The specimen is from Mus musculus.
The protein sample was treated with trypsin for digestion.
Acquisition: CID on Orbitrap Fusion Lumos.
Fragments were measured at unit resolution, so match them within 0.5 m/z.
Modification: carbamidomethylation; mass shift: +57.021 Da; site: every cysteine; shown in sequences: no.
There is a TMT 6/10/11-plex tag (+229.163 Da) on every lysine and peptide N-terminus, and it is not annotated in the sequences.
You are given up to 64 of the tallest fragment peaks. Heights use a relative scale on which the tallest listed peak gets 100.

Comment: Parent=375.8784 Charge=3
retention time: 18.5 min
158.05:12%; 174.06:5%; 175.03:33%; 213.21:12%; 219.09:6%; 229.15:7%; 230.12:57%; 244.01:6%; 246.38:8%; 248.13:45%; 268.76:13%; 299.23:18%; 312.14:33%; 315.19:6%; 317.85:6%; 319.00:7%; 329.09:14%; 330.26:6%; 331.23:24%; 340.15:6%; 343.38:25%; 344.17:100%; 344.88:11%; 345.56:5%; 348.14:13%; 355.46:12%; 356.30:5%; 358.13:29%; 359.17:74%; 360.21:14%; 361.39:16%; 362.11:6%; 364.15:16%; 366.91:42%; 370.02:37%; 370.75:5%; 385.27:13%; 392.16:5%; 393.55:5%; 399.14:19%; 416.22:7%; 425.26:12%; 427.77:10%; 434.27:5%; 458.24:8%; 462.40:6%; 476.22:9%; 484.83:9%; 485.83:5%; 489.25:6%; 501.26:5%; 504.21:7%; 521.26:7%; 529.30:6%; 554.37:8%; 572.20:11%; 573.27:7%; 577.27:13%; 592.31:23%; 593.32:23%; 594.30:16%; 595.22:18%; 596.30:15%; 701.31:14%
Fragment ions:
- 175.03: y1 +R
- 312.14: y2 +H
- 425.26: y3 +I
- 213.21: y3^2
- 359.17: b1 +E
- 458.24: b2 +V
- 572.20: b3 +N
- 701.31: b4 +E
- 476.22: b6^2 +IH
- 158.05: y1-17
- 331.23: a1
- 370.02: p-18^3
- 360.21: b1 M+1
Leading candidate: EVNEIHR (prob. 95%)
Modifications: only the fixed ones
Precursor mass error: -0.7 ppm
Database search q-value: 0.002
Neutral mass: 1124.613 Da
Residues the ladder does not order: none